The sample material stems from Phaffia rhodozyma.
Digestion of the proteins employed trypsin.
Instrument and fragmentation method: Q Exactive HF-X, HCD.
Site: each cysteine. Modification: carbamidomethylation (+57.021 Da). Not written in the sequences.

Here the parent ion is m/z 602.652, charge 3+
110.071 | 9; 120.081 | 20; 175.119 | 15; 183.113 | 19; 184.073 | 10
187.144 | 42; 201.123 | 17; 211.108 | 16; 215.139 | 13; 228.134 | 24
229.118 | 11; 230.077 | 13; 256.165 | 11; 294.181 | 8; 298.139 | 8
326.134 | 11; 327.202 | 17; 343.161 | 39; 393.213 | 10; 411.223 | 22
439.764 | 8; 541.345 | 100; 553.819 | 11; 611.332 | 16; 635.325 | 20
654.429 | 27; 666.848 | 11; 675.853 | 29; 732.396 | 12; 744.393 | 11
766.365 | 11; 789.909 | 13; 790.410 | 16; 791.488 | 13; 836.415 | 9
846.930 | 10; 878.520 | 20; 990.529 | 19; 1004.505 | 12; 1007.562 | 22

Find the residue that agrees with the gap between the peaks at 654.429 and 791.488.
With a residue mass of 137.059, histidine (H) matches the gap of 137.059.

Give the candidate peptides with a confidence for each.
LNDIEDVESHLPGLVR (0.99)

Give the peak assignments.
Imm-H (110.071); y(1) (175.119); int DI-CO (201.123); b(2)-NH3 (211.108); b(2) (228.134); int DI (229.118); int ND (230.077); b(3)-NH3 (326.134); b(3) (343.161); y(8)^2 (439.764); y(5) (541.345); y(10)^2 (553.819); y(11)^2 (611.332); y(6) (654.429); y(12)-H2O^2 (666.848); y(12)^2 (675.853); y(13)^2 (732.396); y(14)^2 (789.909); y(14)^2 M+1 (790.410); y(7) (791.488); y(15)^2 (846.930); y(8) (878.520); y(9)-NH3 (990.529); y(9) (1007.562)

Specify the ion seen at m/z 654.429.
The m/z 654.429 peak is y(6), meaning the last 6 residues (LPGLVR), charge 1+.

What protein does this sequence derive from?
Inorganic pyrophosphatase (A0A0F7SJ82), residues 169 to 184.

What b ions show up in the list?
b2 and b3.

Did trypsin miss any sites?
Count: 0.